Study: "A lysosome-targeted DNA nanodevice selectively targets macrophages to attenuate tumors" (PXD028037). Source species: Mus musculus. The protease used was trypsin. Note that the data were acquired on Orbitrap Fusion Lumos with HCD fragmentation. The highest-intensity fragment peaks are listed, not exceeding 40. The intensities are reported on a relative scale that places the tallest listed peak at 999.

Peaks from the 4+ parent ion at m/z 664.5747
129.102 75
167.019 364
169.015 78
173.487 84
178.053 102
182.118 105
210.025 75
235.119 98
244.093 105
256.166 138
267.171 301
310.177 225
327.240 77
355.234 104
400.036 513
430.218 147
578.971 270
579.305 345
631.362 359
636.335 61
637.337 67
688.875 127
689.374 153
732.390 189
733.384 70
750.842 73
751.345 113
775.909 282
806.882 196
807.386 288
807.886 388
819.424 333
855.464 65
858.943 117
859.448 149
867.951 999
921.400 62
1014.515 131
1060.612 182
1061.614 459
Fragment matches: 631.362 [y(12)^2]; 688.875 [y(13)^2 +D]; 732.390 [y(14)^2 +S]; 775.909 [y(15)^2 +S]; 819.424 [y(16)^2 +S]; 867.951 [y(17)^2 +P]; 578.971 [y(17)^3]; 921.400 [b(8)]; 858.943 [y(17)-H2O^2]; 579.305 [y(17)^3 iso1]; 689.374 [y(13)^2 iso1]; 859.448 [y(17)-H2O^2 iso1]
Candidates, best first:
* ASQDYDQLPSSSDGSQAPARPPKPR [90%]
Elemental formula: C111H175N35O41
Theoretical neutral mass: 2654.2685 Da
Precursor error: +0.5 ppm
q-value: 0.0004
Protein match: E3 ubiquitin-protein ligase CBL-B (Cblb, Q3TTA7)
Residues: 885-909
Precursor neutral mass: 2654.270 Da